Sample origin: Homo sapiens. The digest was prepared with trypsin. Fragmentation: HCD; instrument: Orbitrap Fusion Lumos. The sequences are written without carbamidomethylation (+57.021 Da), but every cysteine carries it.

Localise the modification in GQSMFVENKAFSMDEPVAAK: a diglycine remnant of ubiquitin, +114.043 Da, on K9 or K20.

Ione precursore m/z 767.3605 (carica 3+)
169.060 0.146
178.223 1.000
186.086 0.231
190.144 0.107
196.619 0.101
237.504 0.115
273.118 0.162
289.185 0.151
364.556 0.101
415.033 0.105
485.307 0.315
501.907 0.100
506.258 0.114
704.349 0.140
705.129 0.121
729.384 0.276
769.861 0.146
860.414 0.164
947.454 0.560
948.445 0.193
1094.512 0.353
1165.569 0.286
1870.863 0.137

The answer is K9, corresponding to GQSMFVENK[GG]AFSMDEPVAAK. Fits K9, not K20: y_5 at 485.307, y_9 at 947.454 and y_10 at 1094.512.

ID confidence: near certain, 99%
Fragment assignments: 289.185 is y_3; 485.307 is y_5; 729.384 is y_7; 860.414 is y_8; 947.454 is y_9; 1094.512 is y_10; 704.349 is y_12^2; 186.086 is b_2; 273.118 is b_3; 169.060 is b_2-NH3